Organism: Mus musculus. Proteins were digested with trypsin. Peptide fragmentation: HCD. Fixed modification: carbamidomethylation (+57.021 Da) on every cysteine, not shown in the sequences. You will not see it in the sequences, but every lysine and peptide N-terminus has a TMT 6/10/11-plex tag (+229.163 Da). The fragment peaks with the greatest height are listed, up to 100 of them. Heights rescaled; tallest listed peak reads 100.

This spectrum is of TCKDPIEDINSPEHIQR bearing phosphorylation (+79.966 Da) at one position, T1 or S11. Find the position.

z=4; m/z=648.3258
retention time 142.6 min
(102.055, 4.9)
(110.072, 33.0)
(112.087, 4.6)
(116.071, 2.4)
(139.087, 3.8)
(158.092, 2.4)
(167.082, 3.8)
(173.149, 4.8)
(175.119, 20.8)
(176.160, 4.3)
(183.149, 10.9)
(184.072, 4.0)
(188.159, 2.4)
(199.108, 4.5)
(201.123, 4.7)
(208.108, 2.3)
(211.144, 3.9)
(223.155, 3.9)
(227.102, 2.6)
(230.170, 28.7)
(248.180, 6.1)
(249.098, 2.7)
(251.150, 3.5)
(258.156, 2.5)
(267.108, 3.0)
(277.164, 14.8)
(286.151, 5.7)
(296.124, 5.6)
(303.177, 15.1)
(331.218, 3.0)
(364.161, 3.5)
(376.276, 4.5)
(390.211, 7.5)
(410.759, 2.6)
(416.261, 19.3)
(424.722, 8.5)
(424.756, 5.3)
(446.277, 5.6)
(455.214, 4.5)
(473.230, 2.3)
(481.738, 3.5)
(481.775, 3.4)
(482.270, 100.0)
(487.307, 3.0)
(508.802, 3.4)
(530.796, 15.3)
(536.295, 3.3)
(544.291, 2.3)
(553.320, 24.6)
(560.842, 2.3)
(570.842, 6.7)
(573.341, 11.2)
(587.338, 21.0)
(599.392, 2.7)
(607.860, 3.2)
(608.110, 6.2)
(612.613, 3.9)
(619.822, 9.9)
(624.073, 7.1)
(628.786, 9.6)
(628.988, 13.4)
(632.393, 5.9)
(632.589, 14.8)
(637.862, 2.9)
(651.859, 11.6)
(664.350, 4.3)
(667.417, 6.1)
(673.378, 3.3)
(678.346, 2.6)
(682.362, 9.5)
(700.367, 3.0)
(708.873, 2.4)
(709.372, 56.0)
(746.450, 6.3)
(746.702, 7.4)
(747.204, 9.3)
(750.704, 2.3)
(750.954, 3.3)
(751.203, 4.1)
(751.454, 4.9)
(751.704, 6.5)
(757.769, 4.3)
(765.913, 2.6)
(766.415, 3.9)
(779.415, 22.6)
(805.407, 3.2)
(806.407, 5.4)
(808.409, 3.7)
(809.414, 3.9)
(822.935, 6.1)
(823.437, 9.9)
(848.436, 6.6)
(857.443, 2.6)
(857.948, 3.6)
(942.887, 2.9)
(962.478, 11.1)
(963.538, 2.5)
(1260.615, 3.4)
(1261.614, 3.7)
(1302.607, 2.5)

It sits on S11: TCKDPIEDINS[Phospho]PEHIQR. Placement on S11 fits b4++ at 482.270, b6++ at 587.338 and b8++ at 709.372; placement on T1 does not.

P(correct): 99%
Fragment assignments:
m/z 175.119: y1+
m/z 303.177: y2+
m/z 416.261: y3+
m/z 553.320: y4+
m/z 277.164: y4++
m/z 682.362: y5+
m/z 779.415: y6+
m/z 390.211: y6++
m/z 331.218: b1+
m/z 424.756: b3++
m/z 963.538: b4+
m/z 482.270: b4++
m/z 530.796: b5++
m/z 587.338: b6++
m/z 651.859: b7++
m/z 709.372: b8++
m/z 765.913: b9++
m/z 822.935: b10++
m/z 158.092: y1-NH3+
m/z 286.151: y2-NH3+
m/z 536.295: y4-NH3+
m/z 664.350: y5-H2O+
m/z 848.436: y7-H3PO4+
m/z 424.722: y7-H3PO4++
m/z 962.478: y8-H3PO4+
m/z 481.738: y8-H3PO4++
m/z 700.367: b8-H2O++
m/z 857.443: b11-H3PO4++
m/z 183.149: internal-PI-CO
m/z 199.108: internal-PE-CO
m/z 211.144: internal-PI
m/z 223.155: internal-HI-CO
m/z 227.102: internal-PE
m/z 249.098: internal-EH-H2O
m/z 251.150: internal-HI
m/z 267.108: internal-EH
m/z 364.161: internal-PEH
m/z 455.214: internal-DPIE
m/z 102.055: imm E
m/z 110.072: imm H
m/z 112.087: imm R-NH3
m/z 230.170: cleaved tag
m/z 766.415: b9++ iso1
m/z 823.437: b10++ iso1
m/z 857.948: b11-H3PO4++ iso1